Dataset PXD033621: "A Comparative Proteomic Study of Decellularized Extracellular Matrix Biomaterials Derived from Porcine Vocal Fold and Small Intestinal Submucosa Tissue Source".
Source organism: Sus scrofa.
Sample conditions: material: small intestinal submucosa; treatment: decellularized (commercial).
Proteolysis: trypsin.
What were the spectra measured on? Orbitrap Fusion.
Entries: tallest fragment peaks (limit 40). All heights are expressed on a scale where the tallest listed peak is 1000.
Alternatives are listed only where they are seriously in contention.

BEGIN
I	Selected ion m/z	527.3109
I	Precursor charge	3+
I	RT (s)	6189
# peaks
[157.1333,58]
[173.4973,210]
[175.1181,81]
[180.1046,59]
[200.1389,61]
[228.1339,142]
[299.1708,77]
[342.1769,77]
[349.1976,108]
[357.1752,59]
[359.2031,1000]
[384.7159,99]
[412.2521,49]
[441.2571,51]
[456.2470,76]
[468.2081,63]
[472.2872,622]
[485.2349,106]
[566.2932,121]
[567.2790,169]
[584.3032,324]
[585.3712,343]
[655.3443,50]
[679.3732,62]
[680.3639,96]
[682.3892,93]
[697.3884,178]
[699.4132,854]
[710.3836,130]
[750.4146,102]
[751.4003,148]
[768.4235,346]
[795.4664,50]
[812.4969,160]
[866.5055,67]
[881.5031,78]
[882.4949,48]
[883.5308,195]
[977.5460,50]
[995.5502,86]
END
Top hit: QLDQVIAINLLPSR (secure, 99%)
Formula: C70H122N20O21 | Calculated mass: 1578.9093 Da | Explained intensity: 88% | Cleavages seen: 10 of 13 | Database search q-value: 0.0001 | Observed mass: 1578.911 Da | Order taken from the database: Q1-D3, P12-S13
Peak annotations: 175.1181 -> y1 | 180.1046 -> y3^2 | 228.1339 -> y4-NH3^2 | 299.1708 -> internal AIN | 342.1769 -> y3-NH3 | 357.1752 -> b3 | 359.2031 -> y3 | 412.2521 -> internal QVIA | 456.2470 -> internal LDQV | 468.2081 -> b4-NH3 | 472.2872 -> y4 | 485.2349 -> b4 | 566.2932 -> b5-H2O | 567.2790 -> b5-NH3 | 584.3032 -> b5 | 585.3712 -> y5 | 679.3732 -> b6-H2O | 680.3639 -> b6-NH3 | 682.3892 -> y6-NH3 | 697.3884 -> b6 | 699.4132 -> y6 | 750.4146 -> b7-H2O | 751.4003 -> b7-NH3 | 768.4235 -> b7 | 795.4664 -> y7-NH3 | 812.4969 -> y7 | 866.5055 -> y8-NH3 | 881.5031 -> b8 | 883.5308 -> y8 | 977.5460 -> b9-H2O | 995.5502 -> b9